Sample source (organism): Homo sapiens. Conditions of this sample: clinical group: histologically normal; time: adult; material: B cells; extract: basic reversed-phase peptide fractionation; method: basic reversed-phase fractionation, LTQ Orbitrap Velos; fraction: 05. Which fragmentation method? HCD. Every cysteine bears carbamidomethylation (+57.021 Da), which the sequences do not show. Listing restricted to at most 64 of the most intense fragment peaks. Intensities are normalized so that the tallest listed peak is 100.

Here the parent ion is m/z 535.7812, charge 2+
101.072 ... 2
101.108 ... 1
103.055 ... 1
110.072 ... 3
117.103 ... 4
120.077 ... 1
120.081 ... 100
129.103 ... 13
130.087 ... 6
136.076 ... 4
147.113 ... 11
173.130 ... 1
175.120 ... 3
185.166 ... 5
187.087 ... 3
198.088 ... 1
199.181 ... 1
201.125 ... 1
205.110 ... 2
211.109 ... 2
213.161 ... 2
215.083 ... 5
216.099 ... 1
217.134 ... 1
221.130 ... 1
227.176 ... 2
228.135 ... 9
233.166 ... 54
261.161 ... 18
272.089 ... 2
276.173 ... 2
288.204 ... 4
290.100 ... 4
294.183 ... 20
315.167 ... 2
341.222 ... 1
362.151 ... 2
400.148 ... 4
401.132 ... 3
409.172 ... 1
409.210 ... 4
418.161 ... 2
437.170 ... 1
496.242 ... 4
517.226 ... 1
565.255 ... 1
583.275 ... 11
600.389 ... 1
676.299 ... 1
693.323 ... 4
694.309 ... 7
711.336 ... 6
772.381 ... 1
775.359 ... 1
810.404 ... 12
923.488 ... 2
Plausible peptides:
1) FLVQSSDFK, 0.99
Precursor error: +3.2 ppm
Explained intensity: 84%
Neutral mass: 1069.548 Da
Peaks accounted for: Imm-Q 101.072, Imm-K 101.108, Imm-F 120.081, y1-H2O 129.103, y1-NH3 130.087, y1 147.113, internal-LV-CO 185.166, internal-QS-H2O 198.088, internal-LV 213.161, internal-QS 216.099, internal-VQ 228.135, a2 233.166, b2 261.161, internal-SSD-H2O 272.089, y2-H2O 276.173, internal-SSD 290.100, y2 294.183, internal-VQS 315.167, internal-LVQ 341.222, y3 409.210, internal-QSSD 418.161, internal-SSDF 437.170, y4 496.242, y5 583.275, y6-H2O 693.323, y6-NH3 694.309, y6 711.336, y7 810.404, y8 923.488